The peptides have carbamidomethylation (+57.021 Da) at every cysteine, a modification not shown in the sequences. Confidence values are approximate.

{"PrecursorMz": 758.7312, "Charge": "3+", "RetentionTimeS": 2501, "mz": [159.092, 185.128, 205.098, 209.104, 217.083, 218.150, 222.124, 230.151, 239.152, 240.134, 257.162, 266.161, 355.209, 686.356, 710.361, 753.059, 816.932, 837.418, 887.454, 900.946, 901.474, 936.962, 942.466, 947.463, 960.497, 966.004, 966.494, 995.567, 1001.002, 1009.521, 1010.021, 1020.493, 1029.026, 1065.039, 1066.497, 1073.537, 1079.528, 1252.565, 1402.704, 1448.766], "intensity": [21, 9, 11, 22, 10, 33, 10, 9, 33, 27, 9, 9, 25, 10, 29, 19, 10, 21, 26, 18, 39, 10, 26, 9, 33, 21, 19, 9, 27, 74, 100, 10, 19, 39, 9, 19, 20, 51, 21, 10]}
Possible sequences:
1. KQSEGLTKEYDRLLEEHAK (prob. 0.90)
PTMs: none
Chemical formula: C98H160N28O34
Mass error: +2.9 ppm
Share of listed intensity explained: 67%
Backbone bonds with an ion: 8 of 18
Neutral mass: 2273.172 Da
Fragment assignments: {"1010.021": "y17²⁺ iso1", "1009.521": "y17²⁺", "901.474": "y15²⁺", "1065.039": "y18-NH3²⁺", "960.497": "b16²⁺", "218.150": "y2", "239.152": "b2-H2O", "240.134": "b2-NH3", "1001.002": "y17-NH3²⁺", "887.454": "b15-NH3²⁺", "355.209": "y3", "209.104": "internal-HA", "966.004": "y16²⁺", "1402.704": "y11", "1073.537": "y18²⁺", "1029.026": "b17²⁺", "753.059": "parent-NH3³⁺", "217.083": "internal-SE", "1020.493": "b17-NH3²⁺", "995.567": "y8", "257.162": "b2", "230.151": "internal-TK"}

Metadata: Species sampled: Homo sapiens. Sample conditions: material: cultured colon cancer cells; method: Q Exactive LC-MS/MS. Protease: trypsin. Fragmentation by HCD.